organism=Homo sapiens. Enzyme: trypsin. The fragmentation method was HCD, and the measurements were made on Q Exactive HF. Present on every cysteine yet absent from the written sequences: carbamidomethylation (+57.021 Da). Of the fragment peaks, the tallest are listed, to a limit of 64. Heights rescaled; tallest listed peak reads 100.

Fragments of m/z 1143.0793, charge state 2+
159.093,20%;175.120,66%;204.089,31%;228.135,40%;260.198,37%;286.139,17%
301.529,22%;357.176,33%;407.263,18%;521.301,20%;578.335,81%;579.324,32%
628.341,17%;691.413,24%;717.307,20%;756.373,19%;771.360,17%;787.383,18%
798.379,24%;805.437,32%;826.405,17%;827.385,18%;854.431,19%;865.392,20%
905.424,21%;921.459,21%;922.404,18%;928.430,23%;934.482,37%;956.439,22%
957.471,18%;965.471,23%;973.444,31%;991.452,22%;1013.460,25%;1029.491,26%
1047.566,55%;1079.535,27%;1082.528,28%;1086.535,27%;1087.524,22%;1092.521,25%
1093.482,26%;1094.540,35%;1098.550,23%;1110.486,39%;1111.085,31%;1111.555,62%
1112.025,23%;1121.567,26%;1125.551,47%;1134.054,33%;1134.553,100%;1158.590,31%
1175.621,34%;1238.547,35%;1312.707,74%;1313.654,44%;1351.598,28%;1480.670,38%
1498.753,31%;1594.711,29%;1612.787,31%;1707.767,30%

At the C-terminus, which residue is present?
It is lysine (K).

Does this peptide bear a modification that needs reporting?
No, none.

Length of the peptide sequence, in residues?
Its length is 19 residues.

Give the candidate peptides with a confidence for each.
INESTQNWHQLENIGNFIK, 99%

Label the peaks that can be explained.
260.198  y2 +IK
407.263  y3 +F
521.301  y4 +N
578.335  y5 +G
691.413  y6 +I
805.437  y7 +N
934.482  y8 +E
1047.566  y9 +L
1175.621  y10 +Q
1312.707  y11 +H
1498.753  y12 +W
1612.787  y13 +N
921.459  y15^2 +TQ
1029.491  y17^2 +ES
1086.535  y18^2 +N
228.135  b2 +IN
357.176  b3 +E
973.444  b8
1110.486  b9 +H
1238.547  b10 +Q
1480.670  b12 +LE
1594.711  b13 +N
1707.767  b14 +I
1013.460  b17^2 +GNF
1158.590  y10-17
579.324  y10-18^2
1093.482  b9-17
1134.054  precursor-18^2
1134.553  precursor-17^2
159.093  imm W

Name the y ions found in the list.
y2, y3, y4, y5, y6, y7, y8, y9, y10, y11, y12, y13, y15, y17 and y18.